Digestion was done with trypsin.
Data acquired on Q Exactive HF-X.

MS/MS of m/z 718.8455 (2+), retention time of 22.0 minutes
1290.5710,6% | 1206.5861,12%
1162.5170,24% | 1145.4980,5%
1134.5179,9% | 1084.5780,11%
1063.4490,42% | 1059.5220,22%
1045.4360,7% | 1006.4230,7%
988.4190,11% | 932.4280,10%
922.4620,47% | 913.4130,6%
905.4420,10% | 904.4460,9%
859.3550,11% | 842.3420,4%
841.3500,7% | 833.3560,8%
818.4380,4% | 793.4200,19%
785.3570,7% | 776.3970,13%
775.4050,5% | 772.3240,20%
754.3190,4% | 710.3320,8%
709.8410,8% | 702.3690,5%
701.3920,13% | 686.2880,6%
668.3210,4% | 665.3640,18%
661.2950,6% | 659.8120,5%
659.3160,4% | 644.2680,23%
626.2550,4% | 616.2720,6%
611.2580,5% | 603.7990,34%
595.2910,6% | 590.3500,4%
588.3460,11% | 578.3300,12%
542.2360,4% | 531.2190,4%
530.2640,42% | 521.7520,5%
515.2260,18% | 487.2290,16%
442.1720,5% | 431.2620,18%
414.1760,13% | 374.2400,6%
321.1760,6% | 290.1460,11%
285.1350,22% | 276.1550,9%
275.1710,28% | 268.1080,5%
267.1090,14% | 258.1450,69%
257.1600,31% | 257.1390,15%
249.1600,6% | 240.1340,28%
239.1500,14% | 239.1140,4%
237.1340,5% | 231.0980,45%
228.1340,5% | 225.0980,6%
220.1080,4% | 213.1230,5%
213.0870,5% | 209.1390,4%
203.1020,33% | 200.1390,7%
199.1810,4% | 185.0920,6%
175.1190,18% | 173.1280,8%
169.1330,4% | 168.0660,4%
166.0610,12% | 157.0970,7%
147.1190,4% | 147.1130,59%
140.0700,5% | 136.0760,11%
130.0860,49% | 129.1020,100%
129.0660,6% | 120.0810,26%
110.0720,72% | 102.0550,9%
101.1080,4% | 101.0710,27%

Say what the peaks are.
y1 147.1130
y2 275.1710
y3 374.2400
y4 431.2620
y5 578.3300
y6 665.3640
y7 793.4200
y8 922.4620
y9 1059.5220
y9^2 530.2640
y10 1206.5861
y10^2 603.7990
y11^2 668.3210
b2 231.0980
b4 515.2260
b5 644.2680
b6 772.3240
b7 859.3550
b8 1006.4230
b9 1063.4490
b10 1162.5170
b11 1290.5710
y1-H2O 129.1020
y1-NH3 130.0860
y2-H2O 257.1600
y2-NH3 258.1450
y7-H2O 775.4050
y7-NH3 776.3970
y8-H2O 904.4460
y8-NH3 905.4420
y9-NH3^2 521.7520
y10-NH3^2 595.2910
y11-H2O^2 659.3160
y11-NH3^2 659.8120
b2-H2O 213.0870
b5-H2O 626.2550
b6-H2O 754.3190
b7-H2O 841.3500
b8-H2O 988.4190
b9-H2O 1045.4360
b10-NH3 1145.4980
a2 203.1020
a4 487.2290
a5 616.2720
a10 1134.5179
precursor-H2O^2 709.8410
precursor-NH3^2 710.3320
internal-GV 157.0970
internal-VQ-CO 200.1390
internal-VQ 228.1340
internal-HE-CO 239.1140
internal-FH-CO 257.1390
internal-HE 267.1090
internal-FH 285.1350
internal-EFH 414.1760
internal-FHEQ 542.2360
immonium Q 101.0710
immonium K 101.1080
immonium E 102.0550
immonium H 110.0720
immonium F 120.0810

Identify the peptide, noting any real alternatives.
TEFHEQSFGVQK
Confidence in the match: 0.99
Also possible: -